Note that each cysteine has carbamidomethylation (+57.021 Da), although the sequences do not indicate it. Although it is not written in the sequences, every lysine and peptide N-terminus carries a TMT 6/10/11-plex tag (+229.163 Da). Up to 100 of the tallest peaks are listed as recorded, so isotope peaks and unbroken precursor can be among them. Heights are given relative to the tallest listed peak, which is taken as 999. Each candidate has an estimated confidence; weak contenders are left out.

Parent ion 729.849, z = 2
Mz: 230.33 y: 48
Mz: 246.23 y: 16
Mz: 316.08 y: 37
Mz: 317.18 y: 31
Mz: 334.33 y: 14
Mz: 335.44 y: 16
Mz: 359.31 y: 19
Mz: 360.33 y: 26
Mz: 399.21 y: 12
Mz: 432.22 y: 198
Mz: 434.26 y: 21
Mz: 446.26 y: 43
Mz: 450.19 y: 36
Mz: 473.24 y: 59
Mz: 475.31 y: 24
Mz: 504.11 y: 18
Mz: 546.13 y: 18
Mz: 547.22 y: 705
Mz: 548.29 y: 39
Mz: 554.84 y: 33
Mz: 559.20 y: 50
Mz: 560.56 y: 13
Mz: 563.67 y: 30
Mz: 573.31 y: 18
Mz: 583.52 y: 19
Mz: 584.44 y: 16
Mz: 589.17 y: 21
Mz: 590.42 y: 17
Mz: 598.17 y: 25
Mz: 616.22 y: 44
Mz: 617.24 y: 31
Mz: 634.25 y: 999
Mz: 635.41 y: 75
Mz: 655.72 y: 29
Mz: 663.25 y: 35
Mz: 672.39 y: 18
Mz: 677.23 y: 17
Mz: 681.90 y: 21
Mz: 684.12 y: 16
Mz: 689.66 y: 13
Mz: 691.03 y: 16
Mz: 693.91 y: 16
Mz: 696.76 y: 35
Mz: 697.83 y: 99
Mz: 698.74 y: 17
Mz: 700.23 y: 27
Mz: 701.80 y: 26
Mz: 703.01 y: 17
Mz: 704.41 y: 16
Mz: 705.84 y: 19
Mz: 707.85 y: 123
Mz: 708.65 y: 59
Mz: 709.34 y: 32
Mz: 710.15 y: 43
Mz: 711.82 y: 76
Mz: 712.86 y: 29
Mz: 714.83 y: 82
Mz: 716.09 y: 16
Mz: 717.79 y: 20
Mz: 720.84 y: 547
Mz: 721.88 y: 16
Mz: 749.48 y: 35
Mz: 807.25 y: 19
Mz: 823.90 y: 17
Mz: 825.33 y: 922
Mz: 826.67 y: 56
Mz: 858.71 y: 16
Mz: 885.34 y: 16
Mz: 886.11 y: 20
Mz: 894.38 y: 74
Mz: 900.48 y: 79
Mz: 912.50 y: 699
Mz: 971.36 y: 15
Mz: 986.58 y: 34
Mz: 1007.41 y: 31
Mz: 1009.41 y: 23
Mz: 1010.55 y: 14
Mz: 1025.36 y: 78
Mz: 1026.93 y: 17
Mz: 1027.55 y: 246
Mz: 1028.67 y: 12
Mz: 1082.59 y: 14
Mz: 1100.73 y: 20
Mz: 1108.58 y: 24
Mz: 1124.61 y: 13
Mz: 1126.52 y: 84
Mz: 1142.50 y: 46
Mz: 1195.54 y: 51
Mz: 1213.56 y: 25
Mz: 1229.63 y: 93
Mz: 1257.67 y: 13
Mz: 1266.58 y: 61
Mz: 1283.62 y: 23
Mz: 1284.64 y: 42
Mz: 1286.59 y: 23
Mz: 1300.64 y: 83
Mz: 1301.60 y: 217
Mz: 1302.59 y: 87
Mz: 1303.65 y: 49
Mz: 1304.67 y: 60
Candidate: SDDYDSLTSAR - near certain
PTMs: only the fixed ones | Molecular formula: C57[13C]4H96N15[15N]O25 | Monoisotopic mass: 1457.6837 Da | Explained intensity: 65% | Cleavages seen: 9 of 10 | From protein: MJ1316 RNA cyclic group end recognition domain-containing protein (PAPYR_4145, A0ABQ8UPW9) | Species: Paratrimastix pyriformis | Measured neutral mass: 1457.683 Da | Residues the ladder does not order: S6-L7
Fragment assignments: y3-NH3 316.08; b2 432.22; y4 434.26; y5 or b3 547.22; y6 634.25; y6 13C 635.41; precursor-H2O++ 720.84; y7 749.48; b5 825.33; y8 912.50; b7-H2O 1007.41; y9-H2O 1009.41; y9-H2O 13C 1010.55; b7 1025.36; y9 1027.55; y9 13C 1028.67; b8-H2O 1108.58; b8 1126.52; y10 1142.50; b9-H2O 1195.54; b9 1213.56; b10-H2O 1266.58; b10 1284.64

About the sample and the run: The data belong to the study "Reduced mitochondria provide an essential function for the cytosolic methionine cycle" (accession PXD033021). Biological source: Paratrimastix pyriformis. Recorded for this sample: material: cells; tmt channels: differential centrifugation subcellular fractions (LOPIT). Enzyme used for proteolysis: trypsin. Recorded with CID fragmentation (instrument: Orbitrap Fusion). Fragment m/z values are accurate only to about 0.5.